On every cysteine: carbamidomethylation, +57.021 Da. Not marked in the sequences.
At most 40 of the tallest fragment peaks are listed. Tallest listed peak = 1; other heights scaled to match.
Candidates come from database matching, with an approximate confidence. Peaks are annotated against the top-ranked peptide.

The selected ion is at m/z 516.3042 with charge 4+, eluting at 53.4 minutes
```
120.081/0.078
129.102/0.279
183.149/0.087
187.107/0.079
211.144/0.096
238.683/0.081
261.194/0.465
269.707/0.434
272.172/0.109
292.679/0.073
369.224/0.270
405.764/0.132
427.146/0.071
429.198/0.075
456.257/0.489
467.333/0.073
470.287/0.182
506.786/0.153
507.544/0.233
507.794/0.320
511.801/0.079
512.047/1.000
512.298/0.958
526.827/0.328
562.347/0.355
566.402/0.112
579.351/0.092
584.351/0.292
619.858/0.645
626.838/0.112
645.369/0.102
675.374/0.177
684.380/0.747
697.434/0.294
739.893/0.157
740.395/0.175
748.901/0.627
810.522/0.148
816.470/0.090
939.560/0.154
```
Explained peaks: parent-NH3++++ = 512.047, parent-NH3++++ isotope = 512.298, y12++ = 684.380, y11++ = 619.858, y13++ = 748.901, y4 = 456.257, y10++ = 562.347, y9++ = 526.827, y6 = 697.434, y5 = 584.351, b2++ = 129.102, y3 = 369.224, y8++ = 470.287, y12-H2O++ = 675.374, y13-H2O++ isotope = 740.395, y13-H2O++ = 739.893, y8 = 939.560, y7 = 810.522, y7++ = 405.764, b5 = 566.402, b11++ = 626.838, y2 = 272.172, y17+++ = 645.369, int(PL) = 211.144, int(PL-CO) = 183.149, parent-H2O++++ = 511.801, int(EDAL) = 429.198, b4 = 467.333, y5++ = 292.679
Sequence: KKPLVEEDALEILKSPPR [very strong]
Modifications: none
Theoretical neutral mass: 2061.1834 Da
Precursor mass error: +2.1 ppm
Bond coverage: 15 of 17

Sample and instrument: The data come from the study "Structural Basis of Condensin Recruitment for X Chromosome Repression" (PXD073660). Sample organism: Caenorhabditis elegans. Sample conditions: treatment: BS3 cross-linking; dose: 0.5 mM BS3; extract: in-gel trypsin digest of cross-linked bands. Proteins were cut into peptides with trypsin. Note that the instrument was Orbitrap Ascend.